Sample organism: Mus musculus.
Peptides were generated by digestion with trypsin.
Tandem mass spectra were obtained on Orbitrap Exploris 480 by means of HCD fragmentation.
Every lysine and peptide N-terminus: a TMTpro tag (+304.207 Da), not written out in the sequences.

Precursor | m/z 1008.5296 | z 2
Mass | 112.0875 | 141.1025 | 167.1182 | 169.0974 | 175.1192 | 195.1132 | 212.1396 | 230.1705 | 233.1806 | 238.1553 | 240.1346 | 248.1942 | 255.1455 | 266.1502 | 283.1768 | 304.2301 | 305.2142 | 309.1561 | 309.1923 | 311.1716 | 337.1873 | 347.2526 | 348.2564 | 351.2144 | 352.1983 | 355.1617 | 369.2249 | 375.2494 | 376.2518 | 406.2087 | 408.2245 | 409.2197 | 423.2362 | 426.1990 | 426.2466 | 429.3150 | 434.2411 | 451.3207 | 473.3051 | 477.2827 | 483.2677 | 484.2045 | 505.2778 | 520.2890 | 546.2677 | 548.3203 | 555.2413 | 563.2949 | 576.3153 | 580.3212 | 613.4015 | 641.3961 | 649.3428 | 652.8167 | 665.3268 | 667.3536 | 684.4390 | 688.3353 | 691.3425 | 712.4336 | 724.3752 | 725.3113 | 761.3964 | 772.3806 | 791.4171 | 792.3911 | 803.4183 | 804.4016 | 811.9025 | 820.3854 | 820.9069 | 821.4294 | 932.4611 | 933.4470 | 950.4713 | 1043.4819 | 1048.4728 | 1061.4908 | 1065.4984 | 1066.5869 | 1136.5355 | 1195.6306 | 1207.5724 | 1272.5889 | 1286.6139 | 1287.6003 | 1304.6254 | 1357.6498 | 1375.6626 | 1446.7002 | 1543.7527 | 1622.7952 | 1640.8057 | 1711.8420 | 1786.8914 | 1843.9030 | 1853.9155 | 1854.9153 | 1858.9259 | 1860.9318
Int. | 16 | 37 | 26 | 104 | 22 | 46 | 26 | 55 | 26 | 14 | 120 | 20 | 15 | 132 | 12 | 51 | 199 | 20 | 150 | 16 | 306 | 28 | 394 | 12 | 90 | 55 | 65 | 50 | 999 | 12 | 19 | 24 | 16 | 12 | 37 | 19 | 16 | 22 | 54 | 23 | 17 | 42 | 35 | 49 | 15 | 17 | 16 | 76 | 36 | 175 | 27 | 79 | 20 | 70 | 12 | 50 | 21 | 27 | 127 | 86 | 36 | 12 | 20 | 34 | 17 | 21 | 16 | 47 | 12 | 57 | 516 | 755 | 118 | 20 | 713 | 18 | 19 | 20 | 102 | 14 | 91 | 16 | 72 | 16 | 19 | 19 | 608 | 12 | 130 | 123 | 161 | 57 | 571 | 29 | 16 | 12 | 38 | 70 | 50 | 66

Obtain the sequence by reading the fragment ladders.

The precursor has m/z 1008.5296 and charge 2+, which gives a neutral mass of 2015.045 Da.

y series read C-terminus first; origin at water plus a proton (19.018):
y1 175.1192: +156.1014 = R
y3 369.2249: +194.1057 = a gap consistent with P + P
y4 426.2466: +57.0217 = G
y5 483.2677: +57.0211 = G
y6 580.3212: +97.0535 = P
y7 667.3536: +87.0324 = S
y8 724.3752: +57.0216 = G
y9 821.4294: +97.0542 = P
y10 950.4713: +129.0419 = E
y11 1065.4984: +115.0271 = D
y12 1136.5355: +71.0371 = A
y13 1207.5724: +71.0369 = A
y14 1304.6254: +97.0530 = P
y15 1375.6626: +71.0372 = A
y16 1446.7002: +71.0376 = A
y17 1543.7527: +97.0525 = P
y18 1640.8057: +97.0530 = P
Last y ion to MH+: 375.25 = A with the terminal +304.21

b series, reading in from the N-terminus, initial value a proton (1.007):
b1 376.2518: +375.2445 = A with the terminal +304.21
b2 473.3051: +97.0533 = P
b4 641.3961: +168.0910 = a gap that may be A + P (this step gives no order)
b5 712.4336: +71.0375 = A
b? 1066.5869: +354.1533 = a stretch that the mass alone does not identify
b? 1195.6306: +129.0437 = E

These singly charged ions give only part of the sequence: APPAAPAADEPGSPGG[194.1057]R.

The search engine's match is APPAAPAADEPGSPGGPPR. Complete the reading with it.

- PP: calculated 194.106, observed 194.1057
Total: 2015.040 Da calculated, 2015.045 Da from the precursor.

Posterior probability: 99%
Ions assigned:
376.2518	b1
821.4294	y9
950.4713	y10
1304.6254	y14
1640.8057	y18
820.9069	y18^2+
348.2564	a1
337.1873	PPAA internal
305.2142	cleaved tag
580.3212	y6
1543.7527	y17
266.1502	PPA internal
1375.6626	y15
1446.7002	y16
240.1346	PAA internal
932.4611	y10-H2O
169.0974	PA internal
1065.4984	y11
1136.5355	y12
352.1983	y3-NH3
712.4336	b5
641.3961	b4
563.2949	y6-NH3
1207.5724	y13
652.8167	y14^2+
369.2249	y3
1622.7952	y18-H2O
355.1617	PAAD internal
473.3051	b2
667.3536	y7
804.4016	y9-NH3
195.1132	PP internal
484.2045	PAADE internal
426.2466	y4
141.1025	PA-CO internal
724.3752	y8
505.2778	PPAAPA internal
772.3806	y17^2+
613.4015	a4
688.3353	y15^2+
167.1182	PP-CO internal
409.2197	y4-NH3
175.1192	y1
684.4390	a5
309.1561	PGGP internal
933.4470	y10-NH3
649.3428	y7-H2O
408.2245	PAAPA internal
1048.4728	y11-NH3
1286.6139	y14-H2O
1287.6003	y14-NH3
483.2677	y5
311.1716	AAPA internal
1195.6306	b10
112.0875	Imm-R-NH3
803.4183	y9-H2O
434.2411	PPAAP internal
255.1455	y2-NH3
1066.5869	b9
1357.6498	y15-H2O
351.2144	y3-H2O
811.9025	y18-H2O^2+
406.2087	PGGPP internal